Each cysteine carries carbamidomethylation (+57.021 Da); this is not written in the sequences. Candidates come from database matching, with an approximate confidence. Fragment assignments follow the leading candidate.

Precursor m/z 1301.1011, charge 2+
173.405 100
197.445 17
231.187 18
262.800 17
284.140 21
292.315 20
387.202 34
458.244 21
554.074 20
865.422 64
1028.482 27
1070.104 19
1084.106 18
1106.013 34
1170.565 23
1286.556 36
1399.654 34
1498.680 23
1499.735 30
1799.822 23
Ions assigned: y3 = 387.202; y4 = 458.244; y7 = 865.422; y8 = 1028.482; y10 = 1286.556; y11 = 1399.654
Plausible peptides:
  VYEPWQDGQVIEEYPFYAPDR [probable, 90%]
PTMs: none; Chemical formula: C122H165N27O37; Bond coverage: 6 of 20; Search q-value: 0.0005; Neutral mass: 2600.188 Da

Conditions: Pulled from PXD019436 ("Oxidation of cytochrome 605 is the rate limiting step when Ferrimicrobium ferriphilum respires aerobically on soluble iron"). The sample under study is from Ferrimicrobium acidiphilum DSM 19497. Sample conditions: strain: DSM 19497; material: cells. The peptides come from proteins digested with trypsin. Tandem mass spectra were obtained on Orbitrap Fusion by means of HCD fragmentation.